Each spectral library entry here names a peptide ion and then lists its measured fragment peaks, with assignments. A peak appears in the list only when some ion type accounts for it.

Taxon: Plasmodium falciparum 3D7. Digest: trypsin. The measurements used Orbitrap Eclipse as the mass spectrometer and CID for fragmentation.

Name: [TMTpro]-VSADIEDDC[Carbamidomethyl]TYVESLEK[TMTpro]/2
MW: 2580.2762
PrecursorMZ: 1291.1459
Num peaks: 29
404.283 23 b1
451.320 58 y1
491.314 15 b2
580.364 38 y2
677.380 100 b4
693.448 17 y3
780.480 69 y4
790.463 36 b5
891.510 19 y5-H2O
909.522 62 y5
919.508 34 b6
1008.592 45 y6
1034.533 92 b7
1149.562 96 b8
1171.655 36 y7
1410.637 16 b10
1411.649 23 b10 M+1
1432.727 52 y9
1433.734 87 y9 M+1
1547.752 46 y10
1555.692 24 b11-H2O
1556.690 26 b11-H2O M+1
1573.702 26 b11
1574.703 37 b11 M+1
1662.777 24 y11
1663.789 41 y11 M+1
1672.769 27 b12
1801.822 25 b13
1904.917 30 y13
Reliability: 99%

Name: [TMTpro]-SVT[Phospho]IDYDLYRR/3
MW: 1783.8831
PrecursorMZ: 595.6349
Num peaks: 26
175.119 3 y1
304.187 31 y4++
361.701 2 y5++
392.247 2 b1
434.227 2 y6-H2O++
443.233 100 y6++
477.257 5 y3-NH3
491.316 3 b2
494.284 2 y3
500.746 4 y7++
557.293 6 y8++
574.353 9 b3-H3PO4
590.341 3 y4-NH3
607.367 4 y4
687.437 4 b4-H3PO4
705.368 4 y5-NH3
722.395 1 y5
756.904 18 b10-H3PO4++
802.464 53 b5-H3PO4
805.895 2 b10++
868.435 2 y6-NH3
885.458 4 y6
900.440 6 b5
983.457 3 y7-NH3
1080.554 12 b7-H3PO4
1178.530 2 b7
Reliability: 98%